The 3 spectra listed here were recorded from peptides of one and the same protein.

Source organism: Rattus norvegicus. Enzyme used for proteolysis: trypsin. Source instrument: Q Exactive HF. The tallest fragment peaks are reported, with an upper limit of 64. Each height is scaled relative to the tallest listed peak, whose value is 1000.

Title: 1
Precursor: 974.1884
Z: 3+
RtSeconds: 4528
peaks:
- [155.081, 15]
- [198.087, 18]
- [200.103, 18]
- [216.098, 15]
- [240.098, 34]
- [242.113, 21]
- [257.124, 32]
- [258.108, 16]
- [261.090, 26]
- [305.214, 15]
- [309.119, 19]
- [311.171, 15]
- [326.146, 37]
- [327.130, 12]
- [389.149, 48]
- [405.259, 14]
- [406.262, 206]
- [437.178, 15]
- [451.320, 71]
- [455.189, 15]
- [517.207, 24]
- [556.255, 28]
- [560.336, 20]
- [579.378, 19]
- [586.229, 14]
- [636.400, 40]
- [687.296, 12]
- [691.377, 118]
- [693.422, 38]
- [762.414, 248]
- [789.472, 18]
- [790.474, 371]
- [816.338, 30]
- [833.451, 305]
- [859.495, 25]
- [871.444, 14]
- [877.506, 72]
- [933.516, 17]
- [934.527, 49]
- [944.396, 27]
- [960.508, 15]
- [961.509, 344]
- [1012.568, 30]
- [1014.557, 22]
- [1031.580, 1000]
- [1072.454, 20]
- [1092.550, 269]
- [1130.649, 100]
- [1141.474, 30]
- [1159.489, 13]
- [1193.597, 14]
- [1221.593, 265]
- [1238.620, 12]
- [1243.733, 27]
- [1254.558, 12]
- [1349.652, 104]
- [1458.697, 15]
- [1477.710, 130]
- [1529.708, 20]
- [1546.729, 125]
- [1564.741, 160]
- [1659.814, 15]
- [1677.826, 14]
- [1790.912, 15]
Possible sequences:
#1 [TMTpro]-TPGMAAQMEQQSLLVPGSPGGQK[TMTpro]: 99%
Peak assignments: int. PG = 155.081, int. QS-H2O = 198.087, int. AQ = 200.103, int. QS = 216.098, int. EQ-H2O = 240.098, int. PGS = 242.113, int. QQ = 257.124, int. EQ = 258.108, int. ME = 261.090, whole tag = 305.214, int. QME = 389.149, b1 = 406.262, y1 = 451.320, int. QMEQ = 517.207, int. PGMAAQ = 556.255, b3 = 560.336, y2 = 579.378, y3 = 636.400, b4 = 691.377, y4 = 693.422, b5 = 762.414, y5 = 790.474, b6 = 833.451, y6-H2O = 859.495, y6 = 877.506, a7 = 933.516, y7 = 934.527, b7 = 961.509, y8-NH3 = 1014.557, y8 = 1031.580, b8 = 1092.550, y9 = 1130.649, a9 = 1193.597, b9 = 1221.593, y10 = 1243.733, b10 = 1349.652, b11 = 1477.710, b12-H2O = 1546.729, b12 = 1564.741, b13-H2O = 1659.814, b13 = 1677.826, b14 = 1790.912

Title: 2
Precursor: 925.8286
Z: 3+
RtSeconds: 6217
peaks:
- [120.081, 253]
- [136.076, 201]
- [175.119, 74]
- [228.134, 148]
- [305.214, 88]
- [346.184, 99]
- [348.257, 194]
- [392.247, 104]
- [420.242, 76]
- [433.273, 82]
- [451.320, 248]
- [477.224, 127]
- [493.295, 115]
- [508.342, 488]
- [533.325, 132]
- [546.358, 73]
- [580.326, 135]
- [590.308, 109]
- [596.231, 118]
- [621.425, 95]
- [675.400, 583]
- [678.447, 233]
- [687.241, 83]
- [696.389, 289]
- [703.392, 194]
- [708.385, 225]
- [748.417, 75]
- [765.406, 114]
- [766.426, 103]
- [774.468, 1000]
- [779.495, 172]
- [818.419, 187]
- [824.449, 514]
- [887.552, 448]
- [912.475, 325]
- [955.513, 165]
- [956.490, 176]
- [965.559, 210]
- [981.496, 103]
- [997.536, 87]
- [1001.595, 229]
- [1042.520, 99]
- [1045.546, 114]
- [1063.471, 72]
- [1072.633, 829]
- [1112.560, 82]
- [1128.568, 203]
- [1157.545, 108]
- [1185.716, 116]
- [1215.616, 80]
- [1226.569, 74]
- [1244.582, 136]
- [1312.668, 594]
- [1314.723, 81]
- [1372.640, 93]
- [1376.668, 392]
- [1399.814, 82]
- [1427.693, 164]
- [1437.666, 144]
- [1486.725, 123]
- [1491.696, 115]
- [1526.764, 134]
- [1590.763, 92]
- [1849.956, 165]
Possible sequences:
#1 [TMTpro]-QLEVINAIVDPSM[Oxidation]NLDLLMGNR: 99%
Peak assignments: y1 = 175.119, int. IN = 228.134, whole tag = 305.214, y3 = 346.184, b1 = 433.273, y4 = 477.224, b2 = 546.358, y5 = 590.308, b3 = 675.400, y6 = 703.392, b4 = 774.468, y7 = 818.419, b5 = 887.552, b6 = 1001.595, y19-NH3 2+ = 1042.520, y9 = 1045.546, b7 = 1072.633, b8 = 1185.716, y11-CH4SO = 1215.616, y12-CH4SO = 1312.668, y12 = 1376.668, b10 = 1399.814, y13-CH4SO = 1427.693, y13 = 1491.696, y14-CH4SO = 1526.764, y14 = 1590.763

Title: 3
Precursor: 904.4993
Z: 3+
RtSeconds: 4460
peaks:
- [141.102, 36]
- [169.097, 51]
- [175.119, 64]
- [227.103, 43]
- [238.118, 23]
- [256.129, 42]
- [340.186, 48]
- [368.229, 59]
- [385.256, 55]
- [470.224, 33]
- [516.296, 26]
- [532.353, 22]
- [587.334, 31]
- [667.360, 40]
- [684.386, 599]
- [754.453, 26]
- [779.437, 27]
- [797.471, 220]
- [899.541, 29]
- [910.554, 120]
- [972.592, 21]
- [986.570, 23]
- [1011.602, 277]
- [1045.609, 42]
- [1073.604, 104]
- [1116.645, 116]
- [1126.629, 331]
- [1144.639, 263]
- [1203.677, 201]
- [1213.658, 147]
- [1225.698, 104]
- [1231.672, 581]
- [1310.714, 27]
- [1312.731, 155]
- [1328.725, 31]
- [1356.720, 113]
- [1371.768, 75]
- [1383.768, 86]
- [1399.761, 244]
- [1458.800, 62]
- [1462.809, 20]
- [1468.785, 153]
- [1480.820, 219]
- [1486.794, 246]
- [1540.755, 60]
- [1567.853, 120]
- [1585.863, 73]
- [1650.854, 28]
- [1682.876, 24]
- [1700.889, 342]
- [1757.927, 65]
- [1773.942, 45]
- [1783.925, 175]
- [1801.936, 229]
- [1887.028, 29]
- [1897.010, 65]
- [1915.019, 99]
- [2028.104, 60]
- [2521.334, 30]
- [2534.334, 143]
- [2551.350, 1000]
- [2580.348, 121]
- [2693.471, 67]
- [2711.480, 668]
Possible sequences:
#1 [TMTpro]-ARPAAQSSASPASVDTLLPAMPLR: 99%
Peak assignments: int. PA-CO = 141.102, int. PA = 169.097, y1 = 175.119, int. ASP-H2O = 238.118, int. ASP = 256.129, y3-NH3 = 368.229, y3 = 385.256, int. PASVD = 470.224, y4 = 516.296, b2 = 532.353, y5 = 587.334, y6-NH3 = 667.360, y6 = 684.386, b5-NH3 = 754.453, y7 = 797.471, b6 = 899.541, y8 = 910.554, b7 = 986.570, y9 = 1011.602, a8 = 1045.609, b8 = 1073.604, a9 = 1116.645, y10 = 1126.629, b9 = 1144.639, a10 = 1203.677, b10-H2O = 1213.658, y11 = 1225.698, b10 = 1231.672, b11-H2O = 1310.714, y12 = 1312.731, b11 = 1328.725, a12 = 1371.768, y13 = 1383.768, b12 = 1399.761, a13 = 1458.800, y14-H2O = 1462.809, b13-H2O = 1468.785, y14 = 1480.820, b13 = 1486.794, y15 = 1567.853, b14 = 1585.863, b15-H2O = 1682.876, b15 = 1700.889, a16 = 1773.942, b16-H2O = 1783.925, b16 = 1801.936, a17 = 1887.028, b17-H2O = 1897.010, b17 = 1915.019, b18 = 2028.104, p = 2711.480

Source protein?
Centrosomal protein 170B (Cep170b, D4A1G8).